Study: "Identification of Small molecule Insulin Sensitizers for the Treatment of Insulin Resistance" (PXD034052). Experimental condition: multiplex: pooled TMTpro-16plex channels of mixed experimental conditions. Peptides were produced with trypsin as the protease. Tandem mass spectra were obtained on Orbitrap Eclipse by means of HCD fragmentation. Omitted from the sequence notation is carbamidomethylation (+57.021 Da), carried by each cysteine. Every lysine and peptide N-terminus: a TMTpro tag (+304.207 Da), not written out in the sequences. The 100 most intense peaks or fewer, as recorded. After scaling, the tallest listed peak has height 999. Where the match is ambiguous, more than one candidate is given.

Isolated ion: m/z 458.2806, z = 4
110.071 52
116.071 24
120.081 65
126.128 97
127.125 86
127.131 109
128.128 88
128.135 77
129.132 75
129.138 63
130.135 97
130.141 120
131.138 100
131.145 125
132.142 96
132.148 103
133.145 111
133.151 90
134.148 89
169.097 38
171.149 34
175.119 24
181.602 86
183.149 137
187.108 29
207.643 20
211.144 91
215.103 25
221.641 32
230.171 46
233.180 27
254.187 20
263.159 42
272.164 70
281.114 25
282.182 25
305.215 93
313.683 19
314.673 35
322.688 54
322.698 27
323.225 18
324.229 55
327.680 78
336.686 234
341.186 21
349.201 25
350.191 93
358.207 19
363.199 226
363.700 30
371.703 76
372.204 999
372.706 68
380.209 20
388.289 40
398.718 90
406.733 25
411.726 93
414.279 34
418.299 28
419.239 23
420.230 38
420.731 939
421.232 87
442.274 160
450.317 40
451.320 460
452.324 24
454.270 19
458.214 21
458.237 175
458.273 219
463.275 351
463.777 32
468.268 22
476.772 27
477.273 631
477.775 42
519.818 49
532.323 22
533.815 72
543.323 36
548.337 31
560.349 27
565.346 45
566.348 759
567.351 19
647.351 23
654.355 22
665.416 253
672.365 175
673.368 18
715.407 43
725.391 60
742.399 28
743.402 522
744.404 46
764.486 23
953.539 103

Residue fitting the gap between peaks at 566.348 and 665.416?
The peaks are 99.068 apart, matching valine (V) with residue mass 99.068.

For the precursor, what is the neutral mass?
Evaluating 4 × (m/z − 1.00728) gives 1829.093 Da.

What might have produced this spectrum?
HTEAPLLVVDK - almost certain, 99%

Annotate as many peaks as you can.
372.20,b4++
420.73,b5++
566.35,y2+
477.27,b6++
743.40,b4+
451.32,y1+
665.42,y3+
336.69,b3++
363.20,b4-H2O++
672.37,b3+
442.27,b1+
183.15,int. PL-CO
131.15,reporter ion
130.14,reporter ion
133.15,reporter ion
127.13,reporter ion
132.15,reporter ion
953.54,b6+
131.14,reporter ion
130.14,reporter ion
126.13,reporter ion
132.14,reporter ion
305.22,tag ion
411.73,b5-H2O++
211.14,int. PL
133.15,reporter ion
134.15,reporter ion
128.13,reporter ion
421.23,b5++ M+1
127.13,reporter ion
327.68,b3-H2O++
128.14,reporter ion
129.13,reporter ion
533.82,b7++
272.16,b2++
372.71,b4++ M+1
129.14,reporter ion
725.39,b4-H2O+
324.23,int. PLL
110.07,imm. H
744.40,b4+ M+1
715.41,a4+
263.16,b2-H2O++
477.78,b6++ M+1
169.10,int. AP
543.32,b2+
414.28,a1+
221.64,b1++
548.34,y2-H2O+
363.70,b4-H2O++ M+1
187.11,int. VD-CO
282.18,int. APL
215.10,int. VD
452.32,y1+ M+1
764.49,y4+
654.36,b3-H2O+
468.27,b6-H2O++
567.35,y2+ M+1
673.37,b3+ M+1

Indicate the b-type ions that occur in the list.
b1, b2, b3, b4, b5, b6 and b7.